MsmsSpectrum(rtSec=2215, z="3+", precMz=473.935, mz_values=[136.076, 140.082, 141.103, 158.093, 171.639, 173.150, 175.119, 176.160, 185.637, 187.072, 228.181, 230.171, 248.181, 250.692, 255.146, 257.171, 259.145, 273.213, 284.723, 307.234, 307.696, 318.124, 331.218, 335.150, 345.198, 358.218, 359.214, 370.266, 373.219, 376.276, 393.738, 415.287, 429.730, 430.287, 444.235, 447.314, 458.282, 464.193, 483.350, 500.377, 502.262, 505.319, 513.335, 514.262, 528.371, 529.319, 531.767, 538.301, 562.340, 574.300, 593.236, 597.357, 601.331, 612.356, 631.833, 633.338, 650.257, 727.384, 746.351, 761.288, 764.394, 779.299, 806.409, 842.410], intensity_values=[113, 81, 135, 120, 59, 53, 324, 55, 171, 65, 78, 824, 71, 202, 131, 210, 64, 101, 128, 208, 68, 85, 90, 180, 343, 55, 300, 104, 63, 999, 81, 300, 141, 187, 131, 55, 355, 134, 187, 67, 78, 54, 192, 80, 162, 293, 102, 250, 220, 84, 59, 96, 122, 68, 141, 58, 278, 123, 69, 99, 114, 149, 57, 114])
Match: [TMT6plex]-N[Deamidated]LREDGEK[TMT6plex]
Reliability: high
Mods: a TMT 6/10/11-plex tag on the N-terminus, deamidation on N1 and a TMT 6/10/11-plex tag on K8
Molecular formula: C54[13C]8H104N14[15N]2O21
Calculated mass: 1418.7771 Da
Intensity explained: 36%
Bonds covered: 6 of 7
Precursor neutral mass: 1418.783 Da
Order taken from the database: E4-D5
Interpreted peaks:
y1	376.276
y2	505.319
y3	562.340
y5	806.409
y7²⁺	538.301
b1	345.198
b2	458.282
b3²⁺	307.696
b5²⁺	429.730
b3-NH3	597.357
a2	430.287
internal LRED	514.262
cleaved tag	230.171

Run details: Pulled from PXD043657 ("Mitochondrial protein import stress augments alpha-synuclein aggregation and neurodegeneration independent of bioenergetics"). The sample analysed here came from Mus musculus. Experimental condition: material: spinal cord, Triton X-100 insoluble fraction; extract: 0.5% Triton X-100 insoluble fraction. Proteolysis: trypsin. The instrument in this experiment was Orbitrap Fusion Lumos.